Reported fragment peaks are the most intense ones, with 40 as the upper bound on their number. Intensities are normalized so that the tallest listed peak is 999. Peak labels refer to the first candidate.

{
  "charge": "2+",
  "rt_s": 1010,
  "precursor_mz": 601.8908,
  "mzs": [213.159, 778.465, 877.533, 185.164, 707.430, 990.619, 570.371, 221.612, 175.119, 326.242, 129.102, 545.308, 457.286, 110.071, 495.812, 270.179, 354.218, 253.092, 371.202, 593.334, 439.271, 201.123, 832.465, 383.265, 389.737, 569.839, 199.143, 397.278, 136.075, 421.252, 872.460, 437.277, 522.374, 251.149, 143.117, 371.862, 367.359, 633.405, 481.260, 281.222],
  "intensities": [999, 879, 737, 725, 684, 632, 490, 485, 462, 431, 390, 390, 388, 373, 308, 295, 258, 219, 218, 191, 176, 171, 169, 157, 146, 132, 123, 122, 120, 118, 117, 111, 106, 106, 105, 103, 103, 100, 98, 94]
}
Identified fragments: {"y4": 457.286, "y5": 570.371, "y6": 707.430, "y6²⁺": 354.218, "y7": 778.465, "y7²⁺": 389.737, "y8": 877.533, "y8²⁺": 439.271, "y9": 990.619, "y9²⁺": 495.812, "b2": 213.159, "b3": 326.242, "b6": 633.405, "y1-H2O": 129.102, "a2": 185.164, "int. HL": 251.149, "int. IIVA": 397.278, "int. IVAH": 421.252, "imm H": 110.071}
First choice: VIIVAHLGRPK (confident)
PTMs: none
Molecular formula: C56H99N17O12
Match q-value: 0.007
Residues whose order the peaks leave open: V1-I2, G8-K11

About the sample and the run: Conditions of this sample: organism: Homo sapiens; material: ancient dental calculus; protein fraction: insoluble (GuHCl). The digestion used trypsin.